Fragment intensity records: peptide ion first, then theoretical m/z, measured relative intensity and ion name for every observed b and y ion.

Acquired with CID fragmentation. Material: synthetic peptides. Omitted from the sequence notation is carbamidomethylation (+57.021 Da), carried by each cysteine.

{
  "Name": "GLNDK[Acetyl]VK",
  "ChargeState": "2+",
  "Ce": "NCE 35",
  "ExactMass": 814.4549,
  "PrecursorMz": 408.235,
  "peaks": [[147.113,14,"y1+"],[171.113,16,"b2+"],[246.181,8,"y2+"],[285.156,4,"b3+"],[323.182,10,"y5++"],[335.182,2,"b6++"],[379.724,55,"y6++"],[400.183,100,"b4+"],[416.287,8,"y3+"],[531.314,13,"y4+"],[570.288,4,"b5+"],[645.357,72,"y5+"],[669.357,15,"b6+"]]
}

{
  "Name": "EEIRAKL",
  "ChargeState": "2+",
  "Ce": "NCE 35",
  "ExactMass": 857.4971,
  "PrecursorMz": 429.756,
  "peaks": [[132.102,20,"y1+"],[244.171,10,"y4++"],[259.092,24,"b2+"],[260.197,17,"y2+"],[300.161,2,"b5++"],[300.713,35,"y5++"],[331.234,10,"y3+"],[364.208,100,"b6++"],[365.235,36,"y6++"],[372.177,8,"b3+"],[487.335,18,"y4+"],[528.278,9,"b4+"],[599.315,17,"b5+"],[600.419,56,"y5+"],[727.410,39,"b6+"],[729.462,4,"y6+"]]
}

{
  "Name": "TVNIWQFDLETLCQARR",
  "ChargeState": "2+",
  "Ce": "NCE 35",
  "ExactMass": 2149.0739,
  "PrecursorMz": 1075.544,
  "peaks": [[315.166,8,"b3+"],[402.257,2,"y3+"],[428.250,11,"b4+"],[517.264,2,"y8++"],[530.316,2,"y4+"],[573.806,38,"y9++"],[614.330,12,"b5+"],[631.320,6,"y10++"],[690.346,7,"y5+"],[704.854,5,"y11++"],[742.388,8,"b6+"],[768.883,3,"y12++"],[803.430,3,"y6+"],[861.923,20,"y13++"],[889.457,9,"b7+"],[904.478,19,"y7+"],[918.465,14,"y14++"],[975.486,13,"y15++"],[988.488,5,"b16++"],[1004.484,16,"b8+"],[1025.020,6,"y16++"],[1033.521,6,"y8+"],[1117.568,2,"b9+"],[1146.605,100,"y9+"],[1246.610,8,"b10+"],[1261.632,6,"y10+"],[1347.658,2,"b11+"],[1408.700,4,"y11+"],[1460.742,2,"b12+"],[1536.759,1,"y12+"],[1722.838,2,"y13+"],[1819.868,2,"b15+"],[1975.969,11,"b16+"]]
}

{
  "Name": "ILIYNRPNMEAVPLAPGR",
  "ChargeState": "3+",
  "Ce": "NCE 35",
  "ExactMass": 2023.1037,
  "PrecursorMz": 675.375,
  "peaks": [[227.175,3,"b2+"],[305.687,24,"y6++"],[329.193,3,"y3+"],[340.259,3,"b3+"],[355.221,3,"y7++"],[400.230,7,"y4+"],[503.323,2,"b4+"],[513.314,6,"y5+"],[520.781,2,"y10++"],[558.305,3,"b9++"],[577.803,1,"y11++"],[610.367,100,"y6+"],[617.366,3,"b5+"],[622.826,7,"b10++"],[626.329,6,"y12++"],[658.345,55,"b11++"],[704.380,2,"y13++"],[707.879,66,"b12++"],[709.436,24,"y7+"],[756.406,4,"b13++"],[761.401,8,"y14++"],[773.467,2,"b6+"],[780.473,4,"y8+"],[812.948,3,"b14++"],[842.933,21,"y15++"],[848.466,4,"b15++"],[870.520,1,"b7+"],[896.993,2,"b16++"],[899.475,39,"y16++"],[909.515,2,"y9+"],[925.503,1,"b17++"],[956.017,4,"y17++"],[1315.683,2,"b11+"],[1414.751,9,"b12+"]]
}

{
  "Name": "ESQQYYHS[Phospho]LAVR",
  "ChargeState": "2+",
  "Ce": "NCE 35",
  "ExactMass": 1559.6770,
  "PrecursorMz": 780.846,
  "peaks": [[274.187,10,"y2+"],[345.224,18,"y3+"],[381.687,3,"y6++"],[458.309,15,"y4+"],[463.218,2,"y7++"],[473.199,3,"b4+"],[552.195,3,"b8++"],[608.737,7,"b9++"],[625.307,17,"y5+"],[636.262,6,"b5+"],[672.808,7,"y10++"],[716.324,34,"y11++"],[762.366,100,"y6+"],[799.326,3,"b6+"],[925.429,19,"y7+"],[936.385,10,"b7+"],[1088.492,11,"y8+"],[1103.383,2,"b8+"],[1216.467,1,"b9+"],[1287.504,5,"b10+"],[1386.573,5,"b11+"]]
}